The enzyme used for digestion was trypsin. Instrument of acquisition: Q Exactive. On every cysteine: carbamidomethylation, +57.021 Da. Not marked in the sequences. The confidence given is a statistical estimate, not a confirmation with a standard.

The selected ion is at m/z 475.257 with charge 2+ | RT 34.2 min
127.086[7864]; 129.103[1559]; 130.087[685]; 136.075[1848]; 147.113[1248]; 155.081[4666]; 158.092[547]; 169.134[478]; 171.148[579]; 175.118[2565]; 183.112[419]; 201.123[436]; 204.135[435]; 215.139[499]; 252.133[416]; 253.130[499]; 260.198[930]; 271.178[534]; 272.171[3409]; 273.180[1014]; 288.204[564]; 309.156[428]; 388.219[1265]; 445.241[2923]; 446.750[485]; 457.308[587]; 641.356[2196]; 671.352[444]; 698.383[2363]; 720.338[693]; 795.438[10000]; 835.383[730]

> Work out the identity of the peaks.
127.086	a(2)
129.103	y(1)-H2O
130.087	y(1)-NH3
147.113	y(1)
155.081	b(2)
204.135	y(2)
252.133	b(3)
309.156	b(4)
388.219	y(4)
445.241	y(5)
446.750	y(10) 2+
641.356	y(7)
698.383	y(8)
795.438	y(9)

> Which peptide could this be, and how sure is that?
{"GPPGPVGPSGK": 0.99}

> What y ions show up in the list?
y1, y2, y4, y5, y7, y8, y9 and y10.

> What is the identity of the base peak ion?
Identity of m/z 795.438: y(9) - the last 9 residues (PGPVGPSGK), charge 1+.

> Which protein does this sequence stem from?
Collagen alpha-1(II) chain (Col2a1, P05539), residues 1096 to 1106 (shared; other genes: 3).

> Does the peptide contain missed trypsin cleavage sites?
No site was missed.